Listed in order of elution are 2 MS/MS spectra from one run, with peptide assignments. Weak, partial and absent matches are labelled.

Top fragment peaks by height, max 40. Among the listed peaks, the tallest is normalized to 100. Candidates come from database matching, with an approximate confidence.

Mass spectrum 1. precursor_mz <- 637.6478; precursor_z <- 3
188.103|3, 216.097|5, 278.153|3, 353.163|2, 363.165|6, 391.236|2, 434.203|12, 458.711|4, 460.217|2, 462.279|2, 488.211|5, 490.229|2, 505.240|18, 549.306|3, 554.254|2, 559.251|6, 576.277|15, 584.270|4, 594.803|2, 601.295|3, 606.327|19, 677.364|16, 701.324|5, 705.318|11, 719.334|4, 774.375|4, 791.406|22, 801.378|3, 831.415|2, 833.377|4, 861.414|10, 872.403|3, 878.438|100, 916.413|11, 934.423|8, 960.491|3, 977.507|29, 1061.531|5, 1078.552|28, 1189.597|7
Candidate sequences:
#1 (cam)-SAFAAAEQTVSNAGSAIMK (65%)
Assignments:
278.153  y(2)
391.236  y(3)
549.306  y(5)
606.327  y(6)
677.364  y(7)
791.406  y(8)
878.438  y(9)
977.507  y(10)
1078.552  y(11)
216.097  b(2)
363.165  b(3)
434.203  b(4)
505.240  b(5)
576.277  b(6)
705.318  b(7)
833.377  b(8)
934.423  b(9)
774.375  y(8)-NH3
861.414  y(9)-NH3
1061.531  y(11)-NH3
594.803  y(12)-H2O^2
916.413  b(9)-H2O
188.103  a(2)

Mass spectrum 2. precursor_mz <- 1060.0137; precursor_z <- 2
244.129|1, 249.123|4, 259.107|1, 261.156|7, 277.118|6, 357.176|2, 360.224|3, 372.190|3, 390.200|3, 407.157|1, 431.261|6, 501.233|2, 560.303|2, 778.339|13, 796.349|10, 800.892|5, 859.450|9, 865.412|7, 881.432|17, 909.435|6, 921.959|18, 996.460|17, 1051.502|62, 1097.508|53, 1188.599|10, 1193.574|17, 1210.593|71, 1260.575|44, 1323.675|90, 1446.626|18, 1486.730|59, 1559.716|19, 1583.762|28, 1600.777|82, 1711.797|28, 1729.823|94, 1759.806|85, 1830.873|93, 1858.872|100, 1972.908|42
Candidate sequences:
#1 EFLENYLLTDEGLEAVNK with a sodium ion in place of a proton (+21.982 Da); the site is not settled (90%)
Assignments:
261.156  y(2)
360.224  y(3)
431.261  y(4)
560.303  y(5)
859.450  y(8)
996.460  y(9)
1097.508  y(10)
1210.593  y(11)
1323.675  y(12)
1486.730  y(13)
1600.777  y(14)
800.892  y(14)^2
1729.823  y(15)
865.412  y(15)^2
921.959  y(16)^2
277.118  b(2)
390.200  b(3)
796.349  b(6)
909.435  b(7)
1260.575  b(10)
1446.626  b(12)
1559.716  b(13)
1759.806  b(15)
1858.872  b(16)
1972.908  b(17)
244.129  y(2)-NH3
1193.574  y(11)-NH3
1583.762  y(14)-NH3
1711.797  y(15)-H2O
259.107  b(2)-H2O
372.190  b(3)-H2O
501.233  b(4)-H2O
778.339  b(6)-H2O
249.123  a(2)
1830.873  a(16)
1051.502  prec-NH3^2
357.176  internal LEN
407.157  internal ENY

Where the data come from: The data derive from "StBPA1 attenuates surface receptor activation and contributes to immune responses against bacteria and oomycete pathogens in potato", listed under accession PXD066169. The sample was sourced from Solanum tuberosum. GST-StBPA incubated with MBP-StBAK1 kinase domain (30°C, 40 min); FASP digestion with DTT/IAM and trypsin; nanoAcquity nanoLC on a C18 column with a 65 min gradient; Q Exactive, data-dependent top-10 MS/MS. Protease for the digest: trypsin. Which instrument? Q Exactive.